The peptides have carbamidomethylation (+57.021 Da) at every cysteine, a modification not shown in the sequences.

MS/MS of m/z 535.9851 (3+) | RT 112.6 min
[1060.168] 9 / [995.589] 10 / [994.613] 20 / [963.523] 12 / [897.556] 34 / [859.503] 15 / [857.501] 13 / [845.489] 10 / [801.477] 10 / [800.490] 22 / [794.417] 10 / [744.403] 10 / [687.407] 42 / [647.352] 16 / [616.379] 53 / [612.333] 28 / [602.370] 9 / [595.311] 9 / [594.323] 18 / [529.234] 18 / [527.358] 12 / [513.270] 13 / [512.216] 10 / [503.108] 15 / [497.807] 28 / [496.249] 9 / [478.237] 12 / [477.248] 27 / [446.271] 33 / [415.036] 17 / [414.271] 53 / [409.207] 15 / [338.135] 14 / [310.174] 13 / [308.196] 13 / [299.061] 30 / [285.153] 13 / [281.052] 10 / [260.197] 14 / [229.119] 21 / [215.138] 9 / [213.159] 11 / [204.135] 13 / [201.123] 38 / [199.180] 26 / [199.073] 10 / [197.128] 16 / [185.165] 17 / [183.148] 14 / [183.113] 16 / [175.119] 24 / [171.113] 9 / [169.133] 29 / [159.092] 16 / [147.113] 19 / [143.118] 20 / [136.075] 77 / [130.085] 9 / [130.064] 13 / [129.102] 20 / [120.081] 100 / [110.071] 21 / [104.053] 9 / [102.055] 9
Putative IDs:
  EVVANVPPLAGISLAR - 0.99
Modifications: none; Formula: C72H124N20O21; Monoisotopic mass: 1604.9250 Da; Mass error: +5.3 ppm; Matched intensity: 34%; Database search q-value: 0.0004
Fragment matches:
| m/z | ion |
|---|---|
| 102.055 | a1 |
| 175.119 | y1 |
| 201.123 | a2 |
| 229.119 | b2 |
| 285.153 | int VAN |
| 308.196 | int PPL |
| 310.174 | b3-H2O |
| 446.271 | y4 |
| 496.249 | b5-NH3 |
| 497.807 | y10++ |
| 513.270 | b5 |
| 594.323 | b6-H2O |
| 595.311 | b6-NH3 |
| 612.333 | b6 |
| 616.379 | y6 |
| 687.407 | y7 |
| 800.490 | y8 |
| 897.556 | y9 |
| 994.613 | y10 |

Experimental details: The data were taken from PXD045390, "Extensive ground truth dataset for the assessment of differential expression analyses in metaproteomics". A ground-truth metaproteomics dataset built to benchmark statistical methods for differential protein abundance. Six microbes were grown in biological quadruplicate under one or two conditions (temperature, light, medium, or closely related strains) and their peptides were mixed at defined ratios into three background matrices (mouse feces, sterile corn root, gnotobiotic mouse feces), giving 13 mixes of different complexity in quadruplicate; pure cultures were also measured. Digestion enzyme: trypsin. Data were collected with HCD fragmentation on Orbitrap Exploris 480.